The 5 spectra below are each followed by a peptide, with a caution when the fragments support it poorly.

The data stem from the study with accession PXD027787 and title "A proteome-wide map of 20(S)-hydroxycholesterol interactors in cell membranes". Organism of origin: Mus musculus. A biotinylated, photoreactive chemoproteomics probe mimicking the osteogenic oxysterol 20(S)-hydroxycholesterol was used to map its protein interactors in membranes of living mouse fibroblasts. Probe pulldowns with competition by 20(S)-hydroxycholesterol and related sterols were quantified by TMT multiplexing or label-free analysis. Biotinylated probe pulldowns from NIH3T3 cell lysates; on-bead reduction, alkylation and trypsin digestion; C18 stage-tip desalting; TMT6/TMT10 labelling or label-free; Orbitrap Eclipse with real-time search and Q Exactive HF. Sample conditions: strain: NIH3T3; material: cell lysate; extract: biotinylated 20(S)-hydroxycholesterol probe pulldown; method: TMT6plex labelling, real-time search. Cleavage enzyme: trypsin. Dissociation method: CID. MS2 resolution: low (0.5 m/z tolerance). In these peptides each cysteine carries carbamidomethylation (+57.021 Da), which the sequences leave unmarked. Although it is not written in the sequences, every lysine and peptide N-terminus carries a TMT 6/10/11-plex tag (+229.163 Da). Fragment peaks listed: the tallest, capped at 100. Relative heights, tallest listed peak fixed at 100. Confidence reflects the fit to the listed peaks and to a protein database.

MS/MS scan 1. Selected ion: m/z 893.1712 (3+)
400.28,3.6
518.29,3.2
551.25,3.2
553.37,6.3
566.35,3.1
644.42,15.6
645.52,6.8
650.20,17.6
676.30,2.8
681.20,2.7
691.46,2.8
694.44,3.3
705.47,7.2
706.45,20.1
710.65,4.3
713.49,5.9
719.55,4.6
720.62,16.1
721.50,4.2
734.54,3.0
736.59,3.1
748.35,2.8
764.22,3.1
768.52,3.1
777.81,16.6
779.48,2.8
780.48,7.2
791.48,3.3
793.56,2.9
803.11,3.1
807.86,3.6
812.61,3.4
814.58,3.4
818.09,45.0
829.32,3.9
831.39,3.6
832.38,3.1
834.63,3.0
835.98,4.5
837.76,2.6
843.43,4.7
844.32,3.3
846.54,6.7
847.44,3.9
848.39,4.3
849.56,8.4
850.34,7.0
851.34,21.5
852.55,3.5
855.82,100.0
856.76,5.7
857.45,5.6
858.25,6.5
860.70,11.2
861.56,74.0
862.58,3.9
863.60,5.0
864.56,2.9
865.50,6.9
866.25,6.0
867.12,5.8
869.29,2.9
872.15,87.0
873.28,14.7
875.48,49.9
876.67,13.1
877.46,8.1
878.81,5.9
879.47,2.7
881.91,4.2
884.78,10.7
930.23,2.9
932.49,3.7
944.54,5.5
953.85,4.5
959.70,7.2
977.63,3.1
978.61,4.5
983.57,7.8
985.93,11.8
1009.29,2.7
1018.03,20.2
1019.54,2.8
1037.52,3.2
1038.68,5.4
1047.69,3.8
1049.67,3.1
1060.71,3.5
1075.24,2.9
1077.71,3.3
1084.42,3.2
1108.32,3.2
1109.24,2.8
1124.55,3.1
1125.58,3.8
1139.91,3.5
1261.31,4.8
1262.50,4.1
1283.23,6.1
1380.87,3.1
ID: GLPTDKIDAALFWM[Oxidation]PNGK - 90%
PTMs: oxidation on M14; Chemical formula: C115[13C]12H200N25[15N]3O32S; Mass error: -0.0 ppm; Share of listed intensity explained: 11%; Bonds covered: 6 of 17; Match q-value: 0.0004; Source protein: Matrix metalloproteinase-14 (Mmp14, P53690)
Marked peaks: {"644.42": "y4", "791.48": "y5", "977.63": "y6", "1124.55": "y7", "400.28": "b2", "713.49": "b5", "777.81": "b11²⁺", "851.34": "b12²⁺", "1018.03": "b14²⁺", "645.52": "y4 M+1"}

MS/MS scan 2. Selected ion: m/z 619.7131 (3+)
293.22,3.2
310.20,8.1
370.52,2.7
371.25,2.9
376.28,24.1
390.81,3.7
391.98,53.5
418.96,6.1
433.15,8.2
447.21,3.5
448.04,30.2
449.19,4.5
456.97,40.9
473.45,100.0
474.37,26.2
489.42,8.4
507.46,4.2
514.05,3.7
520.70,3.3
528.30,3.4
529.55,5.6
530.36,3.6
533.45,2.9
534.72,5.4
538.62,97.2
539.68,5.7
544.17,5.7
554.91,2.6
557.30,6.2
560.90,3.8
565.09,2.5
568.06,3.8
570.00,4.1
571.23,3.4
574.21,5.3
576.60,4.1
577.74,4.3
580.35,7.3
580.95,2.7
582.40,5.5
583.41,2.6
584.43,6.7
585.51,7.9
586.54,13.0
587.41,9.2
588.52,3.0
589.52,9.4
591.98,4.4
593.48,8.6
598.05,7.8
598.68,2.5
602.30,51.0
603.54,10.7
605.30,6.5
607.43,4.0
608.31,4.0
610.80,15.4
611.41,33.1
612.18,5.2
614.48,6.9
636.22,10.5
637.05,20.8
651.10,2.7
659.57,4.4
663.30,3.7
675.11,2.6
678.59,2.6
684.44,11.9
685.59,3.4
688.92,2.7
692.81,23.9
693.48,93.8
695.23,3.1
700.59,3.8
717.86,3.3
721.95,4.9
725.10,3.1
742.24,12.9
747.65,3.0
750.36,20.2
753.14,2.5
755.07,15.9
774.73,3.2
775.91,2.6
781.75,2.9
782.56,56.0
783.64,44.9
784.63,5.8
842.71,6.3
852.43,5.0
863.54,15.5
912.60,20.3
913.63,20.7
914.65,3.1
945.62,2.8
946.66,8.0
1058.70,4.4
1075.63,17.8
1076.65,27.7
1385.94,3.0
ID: SLNPGTIYPVLPK - 99%
PTMs: only the fixed ones; Chemical formula: C82[13C]8H147N17[15N]2O22; Mass error: -0.1 ppm; Share of listed intensity explained: 40%; Bonds covered: 6 of 12; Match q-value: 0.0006; Source protein: Sodium-dependent multivitamin transporter (Slc5a6, Q5U4D8)
Marked peaks: {"376.28": "y1", "586.54": "y3", "782.56": "y5", "391.98": "y5²⁺", "945.62": "y6", "1058.70": "y7", "912.60": "b7", "456.97": "b7²⁺", "1075.63": "b8", "538.62": "b8²⁺", "636.22": "b10²⁺", "692.81": "b11²⁺", "448.04": "b7-H2O²⁺", "473.45": "y2 or y6²⁺"}

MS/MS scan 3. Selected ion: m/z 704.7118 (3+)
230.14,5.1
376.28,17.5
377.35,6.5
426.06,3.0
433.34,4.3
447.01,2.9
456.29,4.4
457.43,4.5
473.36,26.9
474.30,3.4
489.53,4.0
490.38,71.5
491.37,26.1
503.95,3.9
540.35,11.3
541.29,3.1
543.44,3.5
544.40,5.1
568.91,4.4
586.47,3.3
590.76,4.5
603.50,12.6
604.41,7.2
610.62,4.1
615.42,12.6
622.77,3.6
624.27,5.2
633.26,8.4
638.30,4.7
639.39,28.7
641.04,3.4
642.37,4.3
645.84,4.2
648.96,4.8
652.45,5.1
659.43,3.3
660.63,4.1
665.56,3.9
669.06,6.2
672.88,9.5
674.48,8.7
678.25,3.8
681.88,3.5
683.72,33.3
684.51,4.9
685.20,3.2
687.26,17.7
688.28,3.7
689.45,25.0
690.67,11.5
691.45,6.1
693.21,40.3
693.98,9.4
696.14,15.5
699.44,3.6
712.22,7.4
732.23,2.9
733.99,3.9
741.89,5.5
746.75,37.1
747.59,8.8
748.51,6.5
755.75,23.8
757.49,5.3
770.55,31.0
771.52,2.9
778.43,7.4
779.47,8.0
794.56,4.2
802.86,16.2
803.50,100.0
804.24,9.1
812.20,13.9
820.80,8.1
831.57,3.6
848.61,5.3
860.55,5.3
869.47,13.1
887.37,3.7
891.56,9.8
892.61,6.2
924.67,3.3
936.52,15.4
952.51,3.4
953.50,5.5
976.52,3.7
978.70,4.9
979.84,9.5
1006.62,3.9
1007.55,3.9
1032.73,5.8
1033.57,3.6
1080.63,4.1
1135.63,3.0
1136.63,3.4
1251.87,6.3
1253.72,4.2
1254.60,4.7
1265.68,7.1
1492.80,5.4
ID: NSIAYLDEETGSLNK - 99%
PTMs: only the fixed ones; Chemical formula: C86[13C]8H152N20[15N]2O32; Mass error: -0.8 ppm; Share of listed intensity explained: 38%; Bonds covered: 11 of 14; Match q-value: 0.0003; Source protein: Collagen alpha-2(I) chain (Col1a2, Q01149)
Marked peaks: {"376.28": "y1", "490.38": "y2", "603.50": "y3", "848.61": "y6", "489.53": "y7²⁺", "544.40": "b3", "615.42": "b4", "778.43": "b5", "891.56": "b6", "1006.62": "b7", "503.95": "b7²⁺", "1135.63": "b8", "633.26": "b9²⁺", "683.72": "b10²⁺", "755.75": "b12²⁺", "812.20": "b13²⁺", "473.36": "y2-NH3", "586.47": "y3-NH3", "831.57": "y6-NH3", "674.48": "b10-H2O²⁺", "1492.80": "b12-NH3", "746.75": "b12-H2O²⁺", "802.86": "b13-H2O²⁺", "377.35": "y1 M+1", "474.30": "y2-NH3 M+1", "491.37": "y2 M+1", "892.61": "b6 M+1"}

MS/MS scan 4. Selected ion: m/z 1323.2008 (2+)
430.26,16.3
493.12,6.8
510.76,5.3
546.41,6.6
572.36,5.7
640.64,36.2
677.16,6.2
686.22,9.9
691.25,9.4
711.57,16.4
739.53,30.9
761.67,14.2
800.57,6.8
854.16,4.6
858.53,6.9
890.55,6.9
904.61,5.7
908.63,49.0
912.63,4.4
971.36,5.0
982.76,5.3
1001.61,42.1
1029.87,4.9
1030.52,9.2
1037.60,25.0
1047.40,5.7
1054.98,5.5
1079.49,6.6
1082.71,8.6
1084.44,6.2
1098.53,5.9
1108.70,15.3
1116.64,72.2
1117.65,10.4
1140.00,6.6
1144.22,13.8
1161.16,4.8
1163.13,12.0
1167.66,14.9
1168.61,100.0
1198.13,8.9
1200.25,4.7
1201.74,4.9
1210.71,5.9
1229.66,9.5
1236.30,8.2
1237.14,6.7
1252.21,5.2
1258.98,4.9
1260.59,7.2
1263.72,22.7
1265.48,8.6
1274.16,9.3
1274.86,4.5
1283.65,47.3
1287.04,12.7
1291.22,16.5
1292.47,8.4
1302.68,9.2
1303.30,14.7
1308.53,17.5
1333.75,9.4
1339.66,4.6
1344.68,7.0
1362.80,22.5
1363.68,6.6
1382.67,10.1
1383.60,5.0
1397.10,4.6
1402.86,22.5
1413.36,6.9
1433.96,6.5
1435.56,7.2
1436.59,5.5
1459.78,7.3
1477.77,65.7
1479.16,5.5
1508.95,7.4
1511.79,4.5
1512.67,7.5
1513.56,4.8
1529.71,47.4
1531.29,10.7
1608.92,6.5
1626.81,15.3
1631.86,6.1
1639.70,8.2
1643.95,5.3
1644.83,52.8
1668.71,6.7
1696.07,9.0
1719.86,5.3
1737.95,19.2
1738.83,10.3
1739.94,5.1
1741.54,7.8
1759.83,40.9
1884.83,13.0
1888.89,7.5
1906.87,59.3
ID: SLPIVFDDFVDMEFGTGAVK - 99%
PTMs: only the fixed ones; Chemical formula: C117[13C]8H191N23[15N]2O35S; Mass error: +0.2 ppm; Share of listed intensity explained: 65%; Bonds covered: 13 of 19; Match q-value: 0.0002; Source protein: Valine--tRNA ligase (Vars1, Q9Z1Q9)
Marked peaks: {"546.41": "y3", "761.67": "y6", "908.63": "y7", "1037.60": "y8", "1168.61": "y9", "1283.65": "y10", "1382.67": "y11", "1529.71": "y12", "1644.83": "y13", "1759.83": "y14", "1906.87": "y15", "1108.70": "y18²⁺", "430.26": "b2", "640.64": "b4", "739.53": "b5", "1001.61": "b7", "1116.64": "b8", "1263.72": "b9", "1362.80": "b10", "1477.77": "b11", "1608.92": "b12", "1737.95": "b13", "1884.83": "b14", "890.55": "y7-H2O", "1511.79": "y12-H2O", "1626.81": "y13-H2O", "1888.89": "y15-H2O", "1098.53": "b8-H2O", "1344.68": "b10-H2O", "1459.78": "b11-H2O", "1719.86": "b13-H2O", "711.57": "a5", "858.53": "a6", "1117.65": "b8 M+1", "1363.68": "b10 M+1", "1383.60": "y11 M+1", "1738.83": "b13 M+1"}

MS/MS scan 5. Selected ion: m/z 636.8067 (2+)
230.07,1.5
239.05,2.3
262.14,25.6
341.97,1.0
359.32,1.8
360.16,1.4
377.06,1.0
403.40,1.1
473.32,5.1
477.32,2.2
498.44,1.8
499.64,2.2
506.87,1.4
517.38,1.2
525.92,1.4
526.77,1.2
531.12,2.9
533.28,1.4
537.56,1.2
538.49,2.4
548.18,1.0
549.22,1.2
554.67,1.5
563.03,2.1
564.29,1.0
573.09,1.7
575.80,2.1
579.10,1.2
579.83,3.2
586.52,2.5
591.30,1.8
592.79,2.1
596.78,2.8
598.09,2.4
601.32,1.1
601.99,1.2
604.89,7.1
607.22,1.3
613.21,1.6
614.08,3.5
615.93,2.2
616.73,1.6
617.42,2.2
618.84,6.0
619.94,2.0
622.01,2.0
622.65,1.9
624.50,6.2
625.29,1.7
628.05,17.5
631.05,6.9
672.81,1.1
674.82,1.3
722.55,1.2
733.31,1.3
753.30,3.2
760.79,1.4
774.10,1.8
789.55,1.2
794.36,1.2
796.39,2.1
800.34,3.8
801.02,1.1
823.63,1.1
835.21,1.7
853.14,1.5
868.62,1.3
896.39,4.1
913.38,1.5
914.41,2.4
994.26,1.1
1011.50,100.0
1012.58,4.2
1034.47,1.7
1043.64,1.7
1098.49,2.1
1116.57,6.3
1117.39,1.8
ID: ENPYYDSR - 70%
Marked peaks: {"262.14": "y2", "800.34": "y6", "914.41": "y7", "473.32": "b2", "1011.50": "b6", "1098.49": "b7", "628.05": "parent-H2O²⁺", "1012.58": "b6 M+1"}